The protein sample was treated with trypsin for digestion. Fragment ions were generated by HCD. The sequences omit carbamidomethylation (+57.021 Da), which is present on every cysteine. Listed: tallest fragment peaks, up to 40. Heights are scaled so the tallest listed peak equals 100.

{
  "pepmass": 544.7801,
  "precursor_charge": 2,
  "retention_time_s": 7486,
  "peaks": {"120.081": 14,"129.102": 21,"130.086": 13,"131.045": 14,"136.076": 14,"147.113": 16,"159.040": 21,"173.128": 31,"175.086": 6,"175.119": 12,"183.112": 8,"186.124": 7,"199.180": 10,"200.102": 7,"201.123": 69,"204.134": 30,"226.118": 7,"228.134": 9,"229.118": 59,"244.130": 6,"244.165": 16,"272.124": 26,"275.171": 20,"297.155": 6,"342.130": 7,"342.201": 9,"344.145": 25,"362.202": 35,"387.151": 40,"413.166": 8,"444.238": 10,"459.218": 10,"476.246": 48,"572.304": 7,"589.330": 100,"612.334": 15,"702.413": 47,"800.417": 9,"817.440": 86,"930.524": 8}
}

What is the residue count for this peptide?
The peptide is 10 residues long.

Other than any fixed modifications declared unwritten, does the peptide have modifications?
Yes, the following: carbamylation on the N-terminus.

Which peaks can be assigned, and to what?
147.113 -> y1, 204.134 -> y2, 275.171 -> y3, 362.202 -> y4, 476.246 -> y5, 589.330 -> y6, 702.413 -> y7, 817.440 -> y8, 930.524 -> y9, 159.040 -> b1, 272.124 -> b2, 387.151 -> b3, 129.102 -> y1-H2O, 130.086 -> y1-NH3, 186.124 -> y2-H2O, 459.218 -> y5-NH3, 572.304 -> y6-NH3, 800.417 -> y8-NH3, 131.045 -> a1, 244.130 -> a2, 201.123 -> int ID-CO, 228.134 -> int LN, 229.118 -> int ID, 342.201 -> int IDI

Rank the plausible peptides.
[Carbamyl]-DIDILNSAGK [99%]

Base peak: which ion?
m/z 589.330 is due to y6, that is, the last 6 residues (LNSAGK), charge 1+.

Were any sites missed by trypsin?
It has none.

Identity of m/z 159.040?
You are looking at b1 at m/z 159.040, which corresponds to the first residue (D), charge 1+.